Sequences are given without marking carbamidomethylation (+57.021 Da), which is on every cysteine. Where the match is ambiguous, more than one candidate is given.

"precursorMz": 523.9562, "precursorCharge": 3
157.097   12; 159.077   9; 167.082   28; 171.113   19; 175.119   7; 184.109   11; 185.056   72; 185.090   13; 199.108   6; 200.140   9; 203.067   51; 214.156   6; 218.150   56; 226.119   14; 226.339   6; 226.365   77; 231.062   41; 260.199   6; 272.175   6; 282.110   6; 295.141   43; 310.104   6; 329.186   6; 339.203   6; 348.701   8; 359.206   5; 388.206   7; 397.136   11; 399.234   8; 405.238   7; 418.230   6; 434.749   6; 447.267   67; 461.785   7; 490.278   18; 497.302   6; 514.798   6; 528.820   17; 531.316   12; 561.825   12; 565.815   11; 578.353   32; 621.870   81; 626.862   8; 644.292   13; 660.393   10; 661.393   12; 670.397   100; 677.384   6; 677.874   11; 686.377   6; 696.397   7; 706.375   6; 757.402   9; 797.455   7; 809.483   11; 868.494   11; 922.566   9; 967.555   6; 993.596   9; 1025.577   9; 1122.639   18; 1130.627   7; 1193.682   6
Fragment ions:
y2: 260.199
y6: 660.393
y7: 797.455
y7^2: 399.234
y8: 868.494
y8^2: 434.749
y9: 967.555
y10: 1130.627
y10^2: 565.815
y12^2: 686.377
y13^3: 490.278
b2: 199.108
y12-H2O^2: 677.384
y12-NH3^2: 677.874
a2: 171.113
Proposed sequence: TPQLYVAHEIGTIK
Estimated confidence: fairly high, 90%
Mods: none
Elemental formula: C72H116N18O21
Monoisotopic mass: 1568.8562 Da
Mass error: -6.0 ppm
Cleavages seen: 8 of 13
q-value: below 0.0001
Neutral mass: 1568.847 Da
Residues whose order the peaks leave open: Q3-L4, E9-T12, I13-K14

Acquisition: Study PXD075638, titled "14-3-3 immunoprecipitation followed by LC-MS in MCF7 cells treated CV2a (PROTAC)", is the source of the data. The sample was taken from Homo sapiens. The sample: strain: MCF7; material: cells; extract: pan-14-3-3 immunoprecipitation. Proteolysis: trypsin. Fragmentation was carried out by HCD, with Orbitrap Exploris 480 as the instrument.